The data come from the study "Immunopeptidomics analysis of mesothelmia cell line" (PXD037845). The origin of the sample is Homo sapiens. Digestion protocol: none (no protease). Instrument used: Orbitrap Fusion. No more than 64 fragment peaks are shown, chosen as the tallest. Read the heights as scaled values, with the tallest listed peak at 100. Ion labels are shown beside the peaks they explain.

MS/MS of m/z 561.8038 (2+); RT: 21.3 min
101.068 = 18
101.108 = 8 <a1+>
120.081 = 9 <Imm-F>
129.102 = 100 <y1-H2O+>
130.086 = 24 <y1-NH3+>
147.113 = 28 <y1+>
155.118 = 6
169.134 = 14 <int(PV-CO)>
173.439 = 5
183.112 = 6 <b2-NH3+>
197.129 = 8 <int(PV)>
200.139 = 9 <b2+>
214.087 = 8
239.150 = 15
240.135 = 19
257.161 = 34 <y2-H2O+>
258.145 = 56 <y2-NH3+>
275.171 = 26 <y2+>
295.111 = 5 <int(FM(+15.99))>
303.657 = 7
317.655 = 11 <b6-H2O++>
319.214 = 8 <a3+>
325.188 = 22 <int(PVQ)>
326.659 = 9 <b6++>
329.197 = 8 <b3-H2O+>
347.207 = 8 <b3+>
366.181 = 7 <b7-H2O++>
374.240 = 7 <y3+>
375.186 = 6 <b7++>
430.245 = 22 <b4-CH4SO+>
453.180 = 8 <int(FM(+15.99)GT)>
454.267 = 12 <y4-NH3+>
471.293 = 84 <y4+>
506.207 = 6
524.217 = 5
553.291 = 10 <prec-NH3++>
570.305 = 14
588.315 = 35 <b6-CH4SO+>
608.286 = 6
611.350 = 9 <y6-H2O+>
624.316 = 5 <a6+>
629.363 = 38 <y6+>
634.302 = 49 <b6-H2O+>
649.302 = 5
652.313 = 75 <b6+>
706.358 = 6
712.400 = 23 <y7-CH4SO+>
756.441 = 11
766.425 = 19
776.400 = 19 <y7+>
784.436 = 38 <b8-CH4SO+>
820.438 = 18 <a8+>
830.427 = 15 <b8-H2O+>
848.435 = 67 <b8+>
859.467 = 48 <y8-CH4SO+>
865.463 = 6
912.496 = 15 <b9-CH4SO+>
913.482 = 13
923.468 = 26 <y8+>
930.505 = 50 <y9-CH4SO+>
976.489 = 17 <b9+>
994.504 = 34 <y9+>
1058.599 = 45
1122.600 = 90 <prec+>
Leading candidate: KAFM(+15.99)GTPVQK, probability 0.99
Mods: oxidation on M4
Explained intensity: 85%
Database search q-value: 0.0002
Observed mass: 1121.593 Da
Order not fixed by the main ion series: G5-T6